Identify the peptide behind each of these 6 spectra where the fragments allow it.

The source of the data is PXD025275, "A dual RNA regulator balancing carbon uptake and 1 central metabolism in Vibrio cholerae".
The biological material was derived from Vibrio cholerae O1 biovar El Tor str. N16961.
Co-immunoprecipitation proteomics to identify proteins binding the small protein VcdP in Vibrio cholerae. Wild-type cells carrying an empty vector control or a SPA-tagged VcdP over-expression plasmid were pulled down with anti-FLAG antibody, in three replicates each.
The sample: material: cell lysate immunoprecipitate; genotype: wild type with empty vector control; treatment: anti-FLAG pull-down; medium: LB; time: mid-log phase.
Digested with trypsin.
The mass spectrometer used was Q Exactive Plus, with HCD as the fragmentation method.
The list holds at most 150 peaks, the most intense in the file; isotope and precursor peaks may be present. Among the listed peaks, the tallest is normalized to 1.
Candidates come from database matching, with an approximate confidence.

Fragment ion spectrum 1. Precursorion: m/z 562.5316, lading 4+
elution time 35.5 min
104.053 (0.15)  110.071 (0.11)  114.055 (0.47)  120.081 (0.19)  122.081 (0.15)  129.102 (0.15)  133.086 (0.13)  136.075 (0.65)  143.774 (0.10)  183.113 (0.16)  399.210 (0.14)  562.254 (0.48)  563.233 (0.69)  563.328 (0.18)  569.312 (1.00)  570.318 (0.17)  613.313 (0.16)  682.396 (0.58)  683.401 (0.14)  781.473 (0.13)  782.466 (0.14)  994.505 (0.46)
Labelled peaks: 399.21 y3 +HSR | 569.31 y5 +GI | 682.40 y6 +I | 781.47 y7 +V | 104.05 Imm-M | 110.07 Imm-H | 120.08 Imm-F | 136.08 Imm-Y | 570.32 y5 13C | 683.40 y6 13C
Best hit: M[+15.9949]FIGHGVEVYEGMVIGIHSR
Confidence: low
Could also be: MFIGHGVEVYEGM[+15.9949]VIGIHSR - very low
Positional isomers that this scan does not fully resolve.

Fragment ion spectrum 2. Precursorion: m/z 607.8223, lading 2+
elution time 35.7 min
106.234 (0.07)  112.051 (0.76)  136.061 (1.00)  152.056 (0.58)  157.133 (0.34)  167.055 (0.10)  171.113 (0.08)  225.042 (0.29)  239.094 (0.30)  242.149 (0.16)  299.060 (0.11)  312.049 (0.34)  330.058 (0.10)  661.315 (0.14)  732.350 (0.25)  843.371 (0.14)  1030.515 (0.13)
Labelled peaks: 661.32 y6 | 732.35 y7 +A | 1030.52 y10 +GLQ | 242.15 b3 +AIG | 843.37 y8-17 | 157.13 a2
Best hit: AIGLQAGQEEAK
Confidence: high
Protein's organism: Vibrio cholerae

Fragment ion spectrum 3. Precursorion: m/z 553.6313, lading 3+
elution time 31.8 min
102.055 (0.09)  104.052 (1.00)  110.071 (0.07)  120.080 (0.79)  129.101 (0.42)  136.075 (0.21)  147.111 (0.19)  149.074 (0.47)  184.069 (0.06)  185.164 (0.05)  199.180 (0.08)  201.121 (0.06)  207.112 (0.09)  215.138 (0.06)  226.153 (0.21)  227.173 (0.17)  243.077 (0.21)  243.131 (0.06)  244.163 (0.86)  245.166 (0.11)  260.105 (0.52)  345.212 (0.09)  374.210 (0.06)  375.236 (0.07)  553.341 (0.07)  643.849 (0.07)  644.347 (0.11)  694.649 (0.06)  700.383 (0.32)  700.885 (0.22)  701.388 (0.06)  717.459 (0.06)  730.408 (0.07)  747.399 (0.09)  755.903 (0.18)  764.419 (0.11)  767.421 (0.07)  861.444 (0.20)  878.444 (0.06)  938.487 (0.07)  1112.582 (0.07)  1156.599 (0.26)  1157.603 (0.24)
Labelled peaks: 147.11 y1 +K | 244.16 y2 +P | 345.21 y3 +T | 643.85 y11^2+ | 700.38 y12^2+ +L | 764.42 y13^2+ +Q | 260.11 b2 +MQ | 129.10 y1-18 | 226.15 y2-18 | 755.90 y13-17^2+ | 243.08 b2-17 | 201.12 int SL | 215.14 int LE-28 | 243.13 int LE | 102.06 Imm-E | 104.05 Imm-M | 245.17 y2 13C | 644.35 y11^2+ 13C | 700.89 y12^2+ 13C | 701.39 y12^2+ 13C2
Best hit: MQLEESLRVEVTPK
Confidence: high
Protein's organism: Vibrio cholerae

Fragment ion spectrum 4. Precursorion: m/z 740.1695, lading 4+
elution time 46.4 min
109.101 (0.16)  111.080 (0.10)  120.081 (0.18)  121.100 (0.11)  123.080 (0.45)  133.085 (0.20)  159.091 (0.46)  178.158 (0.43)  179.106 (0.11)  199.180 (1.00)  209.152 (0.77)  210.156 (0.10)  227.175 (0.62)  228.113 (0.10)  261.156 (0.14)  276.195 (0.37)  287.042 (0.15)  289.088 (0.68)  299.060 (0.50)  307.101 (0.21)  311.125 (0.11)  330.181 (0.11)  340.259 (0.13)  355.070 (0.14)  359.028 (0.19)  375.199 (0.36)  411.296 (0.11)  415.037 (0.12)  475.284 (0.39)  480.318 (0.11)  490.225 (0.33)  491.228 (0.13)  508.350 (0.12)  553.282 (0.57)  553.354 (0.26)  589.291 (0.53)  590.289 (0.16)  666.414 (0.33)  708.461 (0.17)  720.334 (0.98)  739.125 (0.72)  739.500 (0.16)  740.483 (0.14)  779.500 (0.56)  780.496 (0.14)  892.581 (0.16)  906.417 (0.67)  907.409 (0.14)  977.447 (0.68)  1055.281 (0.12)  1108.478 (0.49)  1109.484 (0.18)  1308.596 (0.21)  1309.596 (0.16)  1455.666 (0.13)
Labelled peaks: 261.16 y3 +GGK | 375.20 y4 +N | 490.23 y5 +D | 589.29 y6 +V | 720.33 y7 +M | 906.42 y8 +W | 977.45 y9 +A | 1108.48 y10 +M | 1308.60 y12 +SL | 1455.67 y13 +F | 227.18 b2 +LI | 340.26 b3 +L | 411.30 b4 +A | 708.46 b7 +SPI | 779.50 b8 +A | 892.58 b9 +L | 480.32 b5-18 | 199.18 a2 | 508.35 int PIALL | 120.08 Imm-F | 159.09 Imm-W | 491.23 y5 13C | 780.50 b8 13C | 1109.48 y10 13C | 1309.60 y12 13C
Best hit: LILASPIALLVTLALFSLMAWMVDNGGK
Confidence: very high
Protein's organism: Vibrio cholerae

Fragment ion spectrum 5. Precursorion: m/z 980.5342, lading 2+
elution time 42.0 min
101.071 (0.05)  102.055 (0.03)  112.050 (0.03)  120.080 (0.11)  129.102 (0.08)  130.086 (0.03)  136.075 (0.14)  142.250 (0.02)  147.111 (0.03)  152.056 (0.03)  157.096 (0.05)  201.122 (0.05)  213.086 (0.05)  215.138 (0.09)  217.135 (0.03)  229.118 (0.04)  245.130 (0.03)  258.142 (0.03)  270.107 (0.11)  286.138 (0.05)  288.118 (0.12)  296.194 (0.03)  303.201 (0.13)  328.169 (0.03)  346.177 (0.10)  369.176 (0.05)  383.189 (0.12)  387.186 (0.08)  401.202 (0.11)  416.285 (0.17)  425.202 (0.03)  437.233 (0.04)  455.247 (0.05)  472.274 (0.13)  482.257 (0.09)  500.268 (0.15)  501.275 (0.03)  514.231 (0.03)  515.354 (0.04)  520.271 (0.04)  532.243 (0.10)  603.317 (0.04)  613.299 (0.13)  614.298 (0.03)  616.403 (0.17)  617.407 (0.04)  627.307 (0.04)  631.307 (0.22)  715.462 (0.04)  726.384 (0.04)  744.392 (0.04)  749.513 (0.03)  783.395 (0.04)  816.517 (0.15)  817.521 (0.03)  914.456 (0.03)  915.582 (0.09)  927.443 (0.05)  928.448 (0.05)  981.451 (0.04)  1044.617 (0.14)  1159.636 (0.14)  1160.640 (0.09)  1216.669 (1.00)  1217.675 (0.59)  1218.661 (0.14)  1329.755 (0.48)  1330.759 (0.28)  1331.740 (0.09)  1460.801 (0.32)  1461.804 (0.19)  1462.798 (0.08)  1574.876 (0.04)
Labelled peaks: 147.11 y1 +K | 303.20 y3 +GV | 416.29 y4 +L | 515.35 y5 +V | 616.40 y6 +T | 715.46 y7 +V | 816.52 y8 +T | 915.58 y9 +V | 1044.62 y10 +E | 1216.67 y12 +GD | 1329.76 y13 +I | 1460.80 y14 +M | 157.10 b2 +VG | 286.14 b3 +E | 387.19 b4 +T | 500.27 b5 +L | 631.31 b6 +M | 744.39 b7 +I | 130.09 y1-17 | 369.18 b4-18 | 482.26 b5-18 | 613.30 b6-18 | 726.38 b7-18 | 783.40 b8-18 | 129.10 a2 | 258.14 a3 | 472.27 a5 | 603.32 a6 | 201.12 int VT | 215.14 int TL | 217.14 int LM-28 | 229.12 int EV | 245.13 int LM | 270.11 int GET-18 | 288.12 int GET | 328.17 int TLM-18 | 346.18 int TLM | 401.20 int GETL | 102.06 Imm-E | 501.28 b5 13C | 614.30 b6-18 13C | 617.41 y6 13C | 817.52 y8 13C | 1217.68 y12 13C | 1330.76 y13 13C | 1461.80 y14 13C | 1462.80 y14 13C2
Best hit: VGETLMIGDEVTVTVLGVK
Confidence: very high
Protein's organism: Vibrio cholerae

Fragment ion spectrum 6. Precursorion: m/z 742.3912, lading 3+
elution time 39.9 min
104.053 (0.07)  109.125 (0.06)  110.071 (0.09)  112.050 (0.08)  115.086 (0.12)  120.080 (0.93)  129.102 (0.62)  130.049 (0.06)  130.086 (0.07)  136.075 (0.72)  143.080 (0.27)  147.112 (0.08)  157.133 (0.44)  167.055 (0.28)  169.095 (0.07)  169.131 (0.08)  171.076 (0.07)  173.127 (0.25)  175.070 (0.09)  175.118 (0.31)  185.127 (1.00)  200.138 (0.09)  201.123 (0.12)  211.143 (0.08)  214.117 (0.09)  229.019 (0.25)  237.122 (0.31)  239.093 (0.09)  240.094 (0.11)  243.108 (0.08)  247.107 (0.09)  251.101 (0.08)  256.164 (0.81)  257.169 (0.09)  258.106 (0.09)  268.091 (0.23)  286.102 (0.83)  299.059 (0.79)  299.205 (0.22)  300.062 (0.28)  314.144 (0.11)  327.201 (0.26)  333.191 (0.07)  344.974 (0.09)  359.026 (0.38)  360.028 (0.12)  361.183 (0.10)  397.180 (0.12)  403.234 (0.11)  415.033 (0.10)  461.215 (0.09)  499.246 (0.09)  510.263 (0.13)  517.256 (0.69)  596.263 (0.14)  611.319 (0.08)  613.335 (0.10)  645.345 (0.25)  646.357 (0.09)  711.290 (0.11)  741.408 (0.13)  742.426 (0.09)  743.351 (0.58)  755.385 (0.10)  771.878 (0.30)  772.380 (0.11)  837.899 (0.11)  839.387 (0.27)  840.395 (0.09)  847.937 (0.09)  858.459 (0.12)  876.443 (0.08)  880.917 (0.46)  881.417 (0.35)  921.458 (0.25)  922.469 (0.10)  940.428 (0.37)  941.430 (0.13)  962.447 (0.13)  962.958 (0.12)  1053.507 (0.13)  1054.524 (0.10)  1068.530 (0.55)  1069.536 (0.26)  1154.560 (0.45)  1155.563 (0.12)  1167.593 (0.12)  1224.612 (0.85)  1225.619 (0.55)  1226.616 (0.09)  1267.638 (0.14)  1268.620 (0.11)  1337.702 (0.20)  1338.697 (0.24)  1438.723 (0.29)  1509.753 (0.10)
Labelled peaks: 147.11 y1 +K | 517.26 y5 | 645.35 y6 +K | 921.46 y8 +FE | 1068.53 y9 +F | 1167.59 y10 +V | 1224.61 y11 +G | 1337.70 y12 +I | 847.94 y17^2+ | 876.44 y18^2+ +G | 185.13 b2 +IA | 256.16 b3 +A | 327.20 b4 +A | 129.10 y1-18 | 130.09 y1-17 | 499.25 y5-18 | 157.13 a2 | 299.21 a4 | 214.12 int AAA | 243.11 int GGGA | 361.18 int AAAF | 120.08 Imm-F | 257.17 b3 13C | 922.47 y8 13C | 1069.54 y9 13C | 1225.62 y11 13C | 1226.62 y11 13C2 | 1338.70 y12 13C
Best hit: IAAAFGGGAATIGVFFEKPGTDK
Confidence: very high
Protein's organism: Vibrio cholerae